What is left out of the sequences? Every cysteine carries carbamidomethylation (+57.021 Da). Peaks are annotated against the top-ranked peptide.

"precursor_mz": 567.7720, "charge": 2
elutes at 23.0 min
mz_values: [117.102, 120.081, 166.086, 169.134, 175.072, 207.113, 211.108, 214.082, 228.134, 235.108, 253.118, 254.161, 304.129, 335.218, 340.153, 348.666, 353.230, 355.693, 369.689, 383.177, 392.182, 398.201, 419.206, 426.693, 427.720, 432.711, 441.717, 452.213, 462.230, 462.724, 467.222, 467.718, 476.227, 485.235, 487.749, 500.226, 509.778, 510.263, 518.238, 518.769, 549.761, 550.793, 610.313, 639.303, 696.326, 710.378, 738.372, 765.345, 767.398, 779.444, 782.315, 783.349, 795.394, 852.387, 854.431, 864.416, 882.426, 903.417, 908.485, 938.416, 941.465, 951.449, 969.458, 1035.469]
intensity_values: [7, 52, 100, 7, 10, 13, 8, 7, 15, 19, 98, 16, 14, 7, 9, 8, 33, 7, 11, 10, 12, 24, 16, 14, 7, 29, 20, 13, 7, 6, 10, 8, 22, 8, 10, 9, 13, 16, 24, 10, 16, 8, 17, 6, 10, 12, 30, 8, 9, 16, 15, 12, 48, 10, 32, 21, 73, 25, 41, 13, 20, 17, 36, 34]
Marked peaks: 120.081 imm(F), 166.086 y1, 169.134 a2, 175.072 internal-SS, 235.108 y2-H2O, 253.118 y2, 254.161 internal-PR, 335.218 b3-H2O, 340.153 y3, 353.230 b3, 369.689 b6²⁺, 398.201 b7²⁺, 432.711 b8-H2O²⁺, 441.717 b8²⁺, 476.227 b9-H2O²⁺, 485.235 b9²⁺, 518.238 y9²⁺, 610.313 b5, 639.303 internal-PRPCQ, 696.326 internal-PRPCQG, 710.378 a6, 738.372 b6, 767.398 a7, 782.315 y7, 795.394 b7, 854.431 a8, 864.416 b8-H2O, 882.426 b8, 938.416 y8, 941.465 a9, 951.449 b9-H2O, 969.458 b9, 1035.469 y9
Top candidate: VPRPCQGSSF
Reliability: almost certain
Modifications: only the fixed ones
Chemical formula: C48H75N15O15S
Theoretical neutral mass: 1133.5288 Da
Mass error: +0.6 ppm
Residues whose order the peaks leave open: P4-C5

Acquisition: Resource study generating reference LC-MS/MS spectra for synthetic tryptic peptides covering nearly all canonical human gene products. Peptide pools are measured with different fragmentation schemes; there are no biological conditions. Sample conditions: run type: standard. Peptide fragmentation: HCD. These are synthetic peptides, not a digest.